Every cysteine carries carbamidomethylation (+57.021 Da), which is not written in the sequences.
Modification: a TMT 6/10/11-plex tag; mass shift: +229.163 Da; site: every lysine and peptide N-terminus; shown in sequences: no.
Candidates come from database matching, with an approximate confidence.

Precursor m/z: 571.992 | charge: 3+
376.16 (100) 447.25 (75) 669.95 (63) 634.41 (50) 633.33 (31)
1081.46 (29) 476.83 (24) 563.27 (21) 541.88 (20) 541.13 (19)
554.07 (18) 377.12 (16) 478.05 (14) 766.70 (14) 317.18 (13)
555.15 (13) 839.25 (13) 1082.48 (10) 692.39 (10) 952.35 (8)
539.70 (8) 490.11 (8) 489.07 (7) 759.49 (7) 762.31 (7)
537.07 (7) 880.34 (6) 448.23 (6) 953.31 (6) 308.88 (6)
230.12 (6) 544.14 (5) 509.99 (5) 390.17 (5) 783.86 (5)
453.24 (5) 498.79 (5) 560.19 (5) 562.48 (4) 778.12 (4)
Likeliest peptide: YVAEFLEWAK (prob. 0.99)
PTMs: only the fixed ones | Elemental formula: C78[13C]8H126N14[15N]2O20 | Monoisotopic mass: 1712.9543 Da | Share of listed intensity explained: 74% | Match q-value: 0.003 | From protein: Serine/threonine-protein kinase MRCK beta (CDC42BPB, Q9Y5S2) | Position in protein: 51-60 | Observed mass: 1712.954 Da
Annotation:
317.18 y3++
376.16 y1+
377.12 y1+ 13C
447.25 y2+
448.23 y2+ 13C
476.83 b6++
541.13 b7++
563.27 b3+
633.33 y3+
634.41 b8++
669.95 b9++
692.39 b4+
762.31 y4+
839.25 b5+
952.35 b6+
953.31 b6+ 13C
1081.46 b7+
1082.48 b7+ 13C

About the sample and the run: Organism(s): Homo sapiens. Sample details: material: cells (streptavidin-enriched proximity-labeled proteins); genotype: doxycycline-inducible AT1R-APEX overexpression; extract: biotin-streptavidin enrichment; method: TMT multiplexed labeling, Orbitrap. Enzyme used for proteolysis: trypsin. Frag. method: CID. Expect fragment mass errors of up to 0.5 m/z.